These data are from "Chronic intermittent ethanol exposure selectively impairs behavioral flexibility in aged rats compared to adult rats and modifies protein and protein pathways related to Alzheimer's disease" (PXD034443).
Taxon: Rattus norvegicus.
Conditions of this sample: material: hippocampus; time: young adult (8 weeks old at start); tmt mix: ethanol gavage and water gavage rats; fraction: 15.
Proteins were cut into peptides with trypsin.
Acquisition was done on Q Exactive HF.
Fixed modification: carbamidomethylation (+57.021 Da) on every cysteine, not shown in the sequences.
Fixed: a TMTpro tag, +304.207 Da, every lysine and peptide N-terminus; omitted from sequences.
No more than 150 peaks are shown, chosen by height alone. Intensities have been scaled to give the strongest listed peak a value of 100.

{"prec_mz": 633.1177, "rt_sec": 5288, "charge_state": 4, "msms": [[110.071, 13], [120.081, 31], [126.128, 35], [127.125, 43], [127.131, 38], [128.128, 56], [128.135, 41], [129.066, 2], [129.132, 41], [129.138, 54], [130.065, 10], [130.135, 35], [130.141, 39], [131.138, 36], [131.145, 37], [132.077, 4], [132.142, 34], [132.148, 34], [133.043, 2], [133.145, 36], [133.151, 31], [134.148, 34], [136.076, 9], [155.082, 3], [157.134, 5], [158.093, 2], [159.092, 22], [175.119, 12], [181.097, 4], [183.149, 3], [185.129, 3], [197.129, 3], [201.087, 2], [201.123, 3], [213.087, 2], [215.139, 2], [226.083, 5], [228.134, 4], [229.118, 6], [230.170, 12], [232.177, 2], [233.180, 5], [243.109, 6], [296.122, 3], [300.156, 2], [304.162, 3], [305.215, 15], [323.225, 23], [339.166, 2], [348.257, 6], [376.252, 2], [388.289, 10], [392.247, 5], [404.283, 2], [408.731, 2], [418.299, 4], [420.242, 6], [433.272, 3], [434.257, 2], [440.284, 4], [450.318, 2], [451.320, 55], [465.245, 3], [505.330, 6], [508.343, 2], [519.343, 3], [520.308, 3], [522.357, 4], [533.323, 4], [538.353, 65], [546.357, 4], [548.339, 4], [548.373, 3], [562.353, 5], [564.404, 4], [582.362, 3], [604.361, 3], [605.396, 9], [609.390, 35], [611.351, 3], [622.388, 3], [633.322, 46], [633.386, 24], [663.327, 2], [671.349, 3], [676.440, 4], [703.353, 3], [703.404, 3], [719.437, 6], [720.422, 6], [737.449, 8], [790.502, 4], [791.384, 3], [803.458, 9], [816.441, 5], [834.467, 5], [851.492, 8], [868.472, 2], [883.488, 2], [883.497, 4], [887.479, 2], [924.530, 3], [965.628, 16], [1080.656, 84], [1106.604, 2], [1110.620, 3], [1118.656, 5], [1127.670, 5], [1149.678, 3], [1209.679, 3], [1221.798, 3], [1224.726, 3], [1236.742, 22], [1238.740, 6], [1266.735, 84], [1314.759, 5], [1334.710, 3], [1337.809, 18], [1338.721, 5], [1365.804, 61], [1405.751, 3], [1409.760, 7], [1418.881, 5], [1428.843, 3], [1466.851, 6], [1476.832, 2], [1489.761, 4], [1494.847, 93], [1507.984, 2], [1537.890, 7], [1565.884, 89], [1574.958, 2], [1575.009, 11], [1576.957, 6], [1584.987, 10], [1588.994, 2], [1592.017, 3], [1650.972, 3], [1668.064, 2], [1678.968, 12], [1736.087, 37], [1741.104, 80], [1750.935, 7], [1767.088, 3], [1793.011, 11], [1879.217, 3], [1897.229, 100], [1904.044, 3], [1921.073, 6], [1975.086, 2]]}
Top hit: DLKDWVEALNQASK - 0.99
Molecular formula: C95[13C]21H188N22[15N]6O33
Calculated monoisotopic mass: 2528.4420 Da
Error: -0.1 ppm
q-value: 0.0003
From protein: RCG43087, isoform CRA_a (Plekha2, A6IW22)
Organism: Rattus norvegicus
Precursor neutral mass: 2528.442 Da
Order not fixed by the main ion series: none
Fragment ions: 451.32 is y1, 538.35 is y2, 609.39 is y3, 737.45 is y4, 851.49 is y5, 420.24 is b1, 533.32 is b2, 965.63 is b3, 1080.66 is b4, 1266.74 is b5, 1365.80 is b6, 1494.85 is b7, 1565.88 is b8, 1678.97 is b9, 1793.01 is b10, 1921.07 is b11, 719.44 is y4-H2O, 720.42 is y4-NH3, 834.47 is y5-NH3, 1476.83 is b7-H2O, 1904.04 is b11-NH3, 1975.09 is b12-NH3, 392.25 is a1, 505.33 is a2, 1238.74 is a5, 1337.81 is a6, 1466.85 is a7, 1537.89 is a8, 1650.97 is a9, 157.13 is AL-CO internal, 185.13 is AL internal, 201.09 is EA internal, 201.12 is VE-CO internal, 228.13 is LN internal, 229.12 is VE internal, 243.11 is NQ internal, 300.16 is VEA internal, 548.34 is KD internal, 159.09 is immonium W, 305.22 is intact tag, 126.13 is reporter ion, 127.13 is reporter ion, 127.13 is reporter ion, 128.13 is reporter ion, 128.14 is reporter ion, 129.13 is reporter ion, 129.14 is reporter ion, 130.14 is reporter ion, 130.14 is reporter ion, 131.14 is reporter ion, 131.15 is reporter ion, 132.14 is reporter ion, 132.15 is reporter ion, 133.15 is reporter ion, 133.15 is reporter ion, 134.15 is reporter ion